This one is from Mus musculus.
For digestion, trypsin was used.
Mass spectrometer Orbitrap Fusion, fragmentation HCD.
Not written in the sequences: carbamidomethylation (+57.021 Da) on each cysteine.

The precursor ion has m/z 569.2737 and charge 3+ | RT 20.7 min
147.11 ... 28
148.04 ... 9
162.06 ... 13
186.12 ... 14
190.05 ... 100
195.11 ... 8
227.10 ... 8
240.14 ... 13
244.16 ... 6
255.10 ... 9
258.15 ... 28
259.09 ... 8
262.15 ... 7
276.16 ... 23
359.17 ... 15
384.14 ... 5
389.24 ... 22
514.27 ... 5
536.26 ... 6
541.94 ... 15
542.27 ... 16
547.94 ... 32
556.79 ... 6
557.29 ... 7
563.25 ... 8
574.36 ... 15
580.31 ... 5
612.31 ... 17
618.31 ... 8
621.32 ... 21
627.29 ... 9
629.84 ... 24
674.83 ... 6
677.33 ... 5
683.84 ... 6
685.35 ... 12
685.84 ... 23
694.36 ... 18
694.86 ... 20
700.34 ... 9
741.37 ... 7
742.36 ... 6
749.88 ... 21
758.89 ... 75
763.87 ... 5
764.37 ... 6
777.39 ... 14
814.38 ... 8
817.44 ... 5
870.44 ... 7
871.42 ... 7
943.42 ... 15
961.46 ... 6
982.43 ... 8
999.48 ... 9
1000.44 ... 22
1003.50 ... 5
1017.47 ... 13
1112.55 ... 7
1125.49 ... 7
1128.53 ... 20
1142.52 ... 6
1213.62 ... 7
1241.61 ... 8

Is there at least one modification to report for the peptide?
Yes, acetylation on the N-terminus and oxidation on M1.

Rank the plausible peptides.
#1 (ac)-M(ox)EEVRGENEGKLEK, near certain

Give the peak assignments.
190.05 → b1
758.89 → y13²⁺
547.94 → precursor-CH4SO³⁺
147.11 → y1
258.15 → y2-H2O
629.84 → y11²⁺
276.16 → y2
685.84 → y12-NH3²⁺
389.24 → y3
749.88 → y13-H2O²⁺
694.86 → y12²⁺ 13C
694.36 → y12²⁺
574.36 → y5
186.12 → internal GK
162.06 → a1
685.35 → y12-H2O²⁺
255.10 → b2-CH4SO
259.09 → internal EE
580.31 → y10²⁺
817.44 → y7
1003.50 → y9
514.27 → internal EEVR
384.14 → b3-CH4SO